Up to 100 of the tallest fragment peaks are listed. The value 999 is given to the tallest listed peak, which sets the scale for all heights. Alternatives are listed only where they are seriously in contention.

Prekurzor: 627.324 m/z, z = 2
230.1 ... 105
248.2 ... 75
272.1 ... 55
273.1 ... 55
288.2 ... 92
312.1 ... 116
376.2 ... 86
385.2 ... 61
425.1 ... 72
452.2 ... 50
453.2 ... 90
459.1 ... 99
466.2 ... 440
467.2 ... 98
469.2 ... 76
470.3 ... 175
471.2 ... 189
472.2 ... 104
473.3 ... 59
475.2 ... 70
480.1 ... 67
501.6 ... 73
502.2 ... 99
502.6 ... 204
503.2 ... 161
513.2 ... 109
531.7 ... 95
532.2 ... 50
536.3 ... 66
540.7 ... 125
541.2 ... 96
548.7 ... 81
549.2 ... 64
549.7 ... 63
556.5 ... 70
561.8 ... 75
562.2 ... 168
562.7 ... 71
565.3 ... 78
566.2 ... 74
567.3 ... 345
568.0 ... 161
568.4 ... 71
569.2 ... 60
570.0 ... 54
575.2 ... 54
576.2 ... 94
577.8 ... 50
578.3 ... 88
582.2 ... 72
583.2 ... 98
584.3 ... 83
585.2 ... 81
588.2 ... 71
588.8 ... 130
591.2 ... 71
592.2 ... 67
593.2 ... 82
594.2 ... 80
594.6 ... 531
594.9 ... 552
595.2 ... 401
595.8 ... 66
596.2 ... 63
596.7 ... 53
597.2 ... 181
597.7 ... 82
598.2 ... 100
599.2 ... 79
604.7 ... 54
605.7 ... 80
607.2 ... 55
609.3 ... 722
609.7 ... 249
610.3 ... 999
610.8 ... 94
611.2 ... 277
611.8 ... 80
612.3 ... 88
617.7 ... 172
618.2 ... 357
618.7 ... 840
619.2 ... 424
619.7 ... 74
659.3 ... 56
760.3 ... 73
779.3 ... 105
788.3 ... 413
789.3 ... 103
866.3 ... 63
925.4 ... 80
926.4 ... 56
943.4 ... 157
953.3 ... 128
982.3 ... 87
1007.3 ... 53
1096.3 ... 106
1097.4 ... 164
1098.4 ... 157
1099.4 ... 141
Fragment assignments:
- 272.1: y2
- 466.2: y4
- 595.2: y5
- 779.3: y7
- 866.3: y8
- 953.3: y9
- 475.2: b3
- 659.3: b5
- 788.3: b6
- 925.4: b7
- 982.3: b8
- 312.1: y3-NH3
- 760.3: a6
- 618.2: parent-H2O²⁺
- 619.2: parent-NH3²⁺
- 467.2: y4+i
- 789.3: b6+i
- 926.4: b7+i
Likeliest peptide: (tmt)-ASSPSEHGPR (0.99)
PTMs: a TMT 6/10/11-plex tag on the N-terminus; Bonds covered: 7 of 9; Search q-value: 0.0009; Taxon: Homo sapiens; Measured neutral mass: 1252.633 Da; Residues the ladder does not order: P4-S5, P9-R10

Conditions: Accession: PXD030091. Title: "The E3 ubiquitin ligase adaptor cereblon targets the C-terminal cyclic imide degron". Species in the dataset: Homo sapiens and Bos taurus. Sample conditions: strain: MM.1S; material: cells. Protease for the digest: trypsin. The instrument in this experiment was Orbitrap Fusion Lumos; ions were fragmented by CID. Fragment masses are of low resolution, good to about 0.5 m/z.